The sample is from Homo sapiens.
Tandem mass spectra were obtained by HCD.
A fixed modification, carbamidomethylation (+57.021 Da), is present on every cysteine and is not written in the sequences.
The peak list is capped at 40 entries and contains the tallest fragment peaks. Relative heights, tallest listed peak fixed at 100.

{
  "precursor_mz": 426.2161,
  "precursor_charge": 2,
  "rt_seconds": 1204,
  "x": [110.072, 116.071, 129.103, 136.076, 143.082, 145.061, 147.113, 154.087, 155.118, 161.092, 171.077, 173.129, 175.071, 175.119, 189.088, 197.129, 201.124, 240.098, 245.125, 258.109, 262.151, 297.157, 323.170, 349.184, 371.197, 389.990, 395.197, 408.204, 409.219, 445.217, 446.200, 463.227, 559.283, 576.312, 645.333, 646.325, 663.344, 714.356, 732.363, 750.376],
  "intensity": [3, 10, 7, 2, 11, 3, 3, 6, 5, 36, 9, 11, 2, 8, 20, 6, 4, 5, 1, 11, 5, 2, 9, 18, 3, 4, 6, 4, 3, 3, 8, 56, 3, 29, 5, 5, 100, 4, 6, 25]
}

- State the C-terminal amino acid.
  It is arginine (R).

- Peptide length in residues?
  Peptide length = 8 residues.

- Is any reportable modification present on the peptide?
  No, none.

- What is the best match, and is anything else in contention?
  TSSLNSSR (confidence 99%)

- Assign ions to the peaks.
  663.344 y6, 463.227 y4, 161.092 a2, 576.312 y5, 750.376 y7, 189.088 b2, 349.184 y3, 173.129 internal SL-CO, 258.109 b3-H2O, 171.077 b2-H2O, 323.170 y6-H2O++, 446.200 y4-NH3, 175.119 y1, 732.363 y7-H2O, 645.333 y6-H2O, 262.151 y2, 201.124 internal SL, 445.217 y4-H2O, 371.197 b4-H2O, 559.283 y5-NH3, 175.071 internal SS, 245.125 y2-NH3

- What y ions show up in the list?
  y1, y2, y3, y4, y5, y6 and y7.

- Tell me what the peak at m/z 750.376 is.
  m/z 750.376: y7, the last 7 residues (SSLNSSR), charge 1+.

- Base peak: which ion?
  What appears at m/z 663.344 is y6, namely the last 6 residues (SLNSSR), charge 1+.